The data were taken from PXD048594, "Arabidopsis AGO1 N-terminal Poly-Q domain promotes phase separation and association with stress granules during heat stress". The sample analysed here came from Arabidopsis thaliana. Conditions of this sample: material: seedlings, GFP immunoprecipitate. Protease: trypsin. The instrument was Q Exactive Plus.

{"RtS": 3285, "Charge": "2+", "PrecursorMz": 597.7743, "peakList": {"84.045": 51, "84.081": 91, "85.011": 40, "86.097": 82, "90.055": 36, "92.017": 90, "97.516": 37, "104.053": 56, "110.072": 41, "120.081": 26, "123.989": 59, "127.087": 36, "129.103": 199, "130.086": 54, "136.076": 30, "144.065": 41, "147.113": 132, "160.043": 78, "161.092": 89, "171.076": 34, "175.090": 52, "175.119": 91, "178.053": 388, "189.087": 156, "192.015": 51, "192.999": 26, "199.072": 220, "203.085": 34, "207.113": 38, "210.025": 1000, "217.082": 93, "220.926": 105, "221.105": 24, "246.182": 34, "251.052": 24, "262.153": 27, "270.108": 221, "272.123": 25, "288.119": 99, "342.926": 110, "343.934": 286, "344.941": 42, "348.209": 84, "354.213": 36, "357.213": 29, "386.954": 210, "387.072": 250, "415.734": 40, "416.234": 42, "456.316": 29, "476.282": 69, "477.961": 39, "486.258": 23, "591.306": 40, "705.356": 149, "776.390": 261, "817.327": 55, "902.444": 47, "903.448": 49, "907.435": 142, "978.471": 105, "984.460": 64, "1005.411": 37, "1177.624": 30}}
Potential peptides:
1. DTAMANDTLSR [0.99]
Molecular formula: C46H79N15O20S | Calculated monoisotopic mass: 1193.5347 Da | Intensity explained: 29% | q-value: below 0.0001 | Observed mass: 1193.534 Da | Order taken from the database: D1-T2, T8-L9
Interpreted peaks:
86.10: imm L/I
104.05: imm M
175.12: y1
189.09: a2
199.07: b2-H2O
217.08: b2
262.15: y2
270.11: b3-H2O
288.12: b3
476.28: y4
591.31: y5
705.36: y6
776.39: y7
907.44: y8
978.47: y9